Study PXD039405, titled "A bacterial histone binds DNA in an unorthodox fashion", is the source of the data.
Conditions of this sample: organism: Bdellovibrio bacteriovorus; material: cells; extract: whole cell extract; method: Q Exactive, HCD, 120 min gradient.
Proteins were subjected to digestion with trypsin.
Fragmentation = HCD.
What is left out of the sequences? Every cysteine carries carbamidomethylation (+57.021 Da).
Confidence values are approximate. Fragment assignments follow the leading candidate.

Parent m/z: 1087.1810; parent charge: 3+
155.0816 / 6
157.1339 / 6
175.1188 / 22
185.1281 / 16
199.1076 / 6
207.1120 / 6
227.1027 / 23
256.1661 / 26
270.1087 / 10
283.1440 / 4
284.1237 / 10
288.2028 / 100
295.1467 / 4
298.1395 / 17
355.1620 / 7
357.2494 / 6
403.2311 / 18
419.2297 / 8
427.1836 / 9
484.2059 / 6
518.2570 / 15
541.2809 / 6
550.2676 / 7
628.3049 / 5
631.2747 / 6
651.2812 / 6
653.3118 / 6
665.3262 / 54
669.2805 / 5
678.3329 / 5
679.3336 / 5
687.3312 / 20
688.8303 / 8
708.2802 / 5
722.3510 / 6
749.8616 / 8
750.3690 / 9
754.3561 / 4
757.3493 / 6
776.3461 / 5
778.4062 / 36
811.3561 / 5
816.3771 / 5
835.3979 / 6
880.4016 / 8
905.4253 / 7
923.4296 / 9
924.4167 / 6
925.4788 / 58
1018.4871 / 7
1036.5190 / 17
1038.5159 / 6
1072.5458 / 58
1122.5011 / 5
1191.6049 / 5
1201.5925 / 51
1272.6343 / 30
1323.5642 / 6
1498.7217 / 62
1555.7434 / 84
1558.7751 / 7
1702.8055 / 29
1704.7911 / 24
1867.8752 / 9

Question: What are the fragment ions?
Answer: y2+ (288.2028), y13+ (1555.7434), y12+ (1498.7217), y8+ (1072.5458), y7+ (925.4788), y5+ (665.3262), y9+ (1201.5925), y6+ (778.4062), y10+ (1272.6343), y14+ (1702.8055), b3+ (256.1661), b16+ (1704.7911), int(PE) (227.1027), y1+ (175.1188), y3+ (403.2311), b10+ (1036.5190), int(PEA) (298.1395), b2+ (185.1281), y4+ (518.2570), int(GPE) (284.1237), int(PEAE) (427.1836), b9+ (923.4296), y12++ isotope (750.3690), y12++ (749.8616), b4+ (419.2297), b9-H2O+ (905.4253), b5+ (550.2676), int(GPEA) (355.1620), a2+ (157.1339), int(GP) (155.0816), int(PE-CO) (199.1076), y10-NH3++ (628.3049), b6+ (678.3329), int(FF) (295.1467)

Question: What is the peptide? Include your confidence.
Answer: AIAYMQSTGIADTAYFGPEAEFFIFDDIR, 99%

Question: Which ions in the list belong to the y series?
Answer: y1, y2, y3, y4, y5, y6, y7, y8, y9, y10, y12, y13 and y14.